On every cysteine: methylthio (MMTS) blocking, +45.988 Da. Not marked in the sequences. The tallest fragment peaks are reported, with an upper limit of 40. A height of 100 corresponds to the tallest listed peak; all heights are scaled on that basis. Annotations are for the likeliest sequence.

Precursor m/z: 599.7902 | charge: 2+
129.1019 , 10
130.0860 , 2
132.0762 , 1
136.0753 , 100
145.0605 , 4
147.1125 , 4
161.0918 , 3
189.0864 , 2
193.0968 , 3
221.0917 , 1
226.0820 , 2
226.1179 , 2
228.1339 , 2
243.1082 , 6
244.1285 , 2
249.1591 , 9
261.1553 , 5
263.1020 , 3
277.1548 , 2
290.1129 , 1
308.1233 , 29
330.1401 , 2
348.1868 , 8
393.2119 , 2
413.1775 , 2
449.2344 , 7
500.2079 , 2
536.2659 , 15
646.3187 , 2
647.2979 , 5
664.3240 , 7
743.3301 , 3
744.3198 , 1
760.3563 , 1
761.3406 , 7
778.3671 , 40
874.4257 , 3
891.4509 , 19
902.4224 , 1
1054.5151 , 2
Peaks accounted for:
* 129.1019 = y1-H2O
* 130.0860 = y1-NH3
* 136.0753 = imm. Y
* 145.0605 = b2
* 147.1125 = y1
* 161.0918 = int ST-CO
* 189.0864 = int ST
* 193.0968 = int GY-CO
* 221.0917 = int GY
* 228.1339 = int IN
* 243.1082 = int NQ
* 244.1285 = y2-NH3
* 249.1591 = int YI-CO
* 261.1553 = y2
* 277.1548 = int YI
* 290.1129 = b3-H2O
* 308.1233 = b3
* 330.1401 = int NQS
* 348.1868 = y3
* 449.2344 = y4
* 536.2659 = y5
* 646.3187 = y6-H2O
* 647.2979 = y6-NH3
* 664.3240 = y6
* 760.3563 = y7-H2O
* 761.3406 = y7-NH3
* 778.3671 = y7
* 874.4257 = y8-NH3
* 891.4509 = y8
* 1054.5151 = y9
Call: SGYINQSTSNK - confident, 99%
Modified residues: none; Chemical formula: C49H79N15O20; Matched intensity: 94%; Source protein: Small ribosomal subunit protein uS4c (rps4, P06358); Protein's organism: Marchantia polymorpha; Neutral mass: 1197.566 Da; Order not fixed by the main ion series: S1-G2

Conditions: Species: Marchantia polymorpha. Digestion enzyme: trypsin. Instrument used: Orbitrap Exploris 480. Fragmentation used: HCD.